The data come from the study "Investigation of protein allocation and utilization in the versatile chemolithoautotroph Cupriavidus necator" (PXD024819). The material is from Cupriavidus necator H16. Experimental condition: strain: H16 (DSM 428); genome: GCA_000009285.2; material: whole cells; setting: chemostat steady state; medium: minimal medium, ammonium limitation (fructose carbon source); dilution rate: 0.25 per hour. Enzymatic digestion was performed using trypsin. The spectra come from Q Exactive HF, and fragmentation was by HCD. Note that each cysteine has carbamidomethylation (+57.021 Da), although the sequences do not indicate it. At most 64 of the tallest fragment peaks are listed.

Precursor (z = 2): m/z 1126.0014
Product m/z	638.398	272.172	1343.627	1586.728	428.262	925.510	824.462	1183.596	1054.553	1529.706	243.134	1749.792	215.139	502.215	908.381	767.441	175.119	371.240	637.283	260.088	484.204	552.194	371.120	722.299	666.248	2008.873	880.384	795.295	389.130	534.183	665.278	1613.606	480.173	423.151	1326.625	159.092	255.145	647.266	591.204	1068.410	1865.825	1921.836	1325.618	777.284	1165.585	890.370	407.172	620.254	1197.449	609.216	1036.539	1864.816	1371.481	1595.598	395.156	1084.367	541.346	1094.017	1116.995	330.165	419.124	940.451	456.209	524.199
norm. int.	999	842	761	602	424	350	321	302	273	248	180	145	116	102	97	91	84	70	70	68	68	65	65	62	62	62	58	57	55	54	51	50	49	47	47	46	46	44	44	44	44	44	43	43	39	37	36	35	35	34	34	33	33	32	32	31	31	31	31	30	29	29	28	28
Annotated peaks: 175.119 (y1); 272.172 (y2); 371.240 (y3); 428.262 (y4); 541.346 (y5); 638.398 (y6); 767.441 (y7); 824.462 (y8); 925.510 (y9); 1054.553 (y10); 1183.596 (y11); 1343.627 (y12); 1529.706 (y13); 1586.728 (y14); 1749.792 (y15); 1864.816 (y16); 1921.836 (y17); 2008.873 (y18); 243.134 (b2); 330.165 (b3); 502.215 (b5); 665.278 (b6); 722.299 (b7); 908.381 (b8); 1068.410 (b9); 1197.449 (b10); 1613.606 (b14); 255.145 (y2-NH3); 1036.539 (y10-H2O); 1165.585 (y11-H2O); 1325.618 (y12-H2O); 484.204 (b5-H2O); 647.266 (b6-H2O); 890.370 (b8-H2O); 1595.598 (b14-H2O); 215.139 (a2); 637.283 (a6); 880.384 (a8); 1116.995 (p-H2O(2+)); 260.088 (SGD internal); 389.130 (ESGD internal); 407.172 (YGW internal); 419.124 (CEE internal); 423.151 (SGDY internal); 159.092 (imm(W)); 1326.625 (y12-H2O M+1); 1865.825 (y16 M+1)
Candidates, best first:
#1 IESGDYGWCEETGEPIGVPR (very high)
Elemental formula: C97H143N25O35S
Share of listed intensity explained: 91%
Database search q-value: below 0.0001
Stretches of unproven order: I1-E2